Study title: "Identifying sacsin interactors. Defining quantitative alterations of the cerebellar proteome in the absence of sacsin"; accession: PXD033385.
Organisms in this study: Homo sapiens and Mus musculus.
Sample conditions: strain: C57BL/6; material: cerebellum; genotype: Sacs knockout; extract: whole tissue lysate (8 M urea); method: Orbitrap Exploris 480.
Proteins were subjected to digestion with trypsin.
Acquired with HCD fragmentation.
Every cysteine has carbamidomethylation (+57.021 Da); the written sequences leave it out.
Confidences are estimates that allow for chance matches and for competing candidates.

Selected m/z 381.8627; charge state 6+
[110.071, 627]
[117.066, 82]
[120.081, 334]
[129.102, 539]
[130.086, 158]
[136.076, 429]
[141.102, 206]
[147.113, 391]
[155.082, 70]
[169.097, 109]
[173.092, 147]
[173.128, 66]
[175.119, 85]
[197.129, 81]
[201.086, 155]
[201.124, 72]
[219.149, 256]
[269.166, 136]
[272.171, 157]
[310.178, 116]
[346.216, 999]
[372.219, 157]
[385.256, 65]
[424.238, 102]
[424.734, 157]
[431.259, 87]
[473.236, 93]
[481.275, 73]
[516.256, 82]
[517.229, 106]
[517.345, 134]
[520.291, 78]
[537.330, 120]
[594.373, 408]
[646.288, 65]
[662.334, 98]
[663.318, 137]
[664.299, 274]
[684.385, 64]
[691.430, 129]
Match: SGVTDHYALDDHHALHLTRK
ID confidence: tentative
Precursor neutral mass: 2285.133 Da
Annotated peaks:
147.113 y1
517.345 y4
129.102 y1-H2O
130.086 y1-NH3
117.066 a2
110.071 imm. H
136.076 imm. Y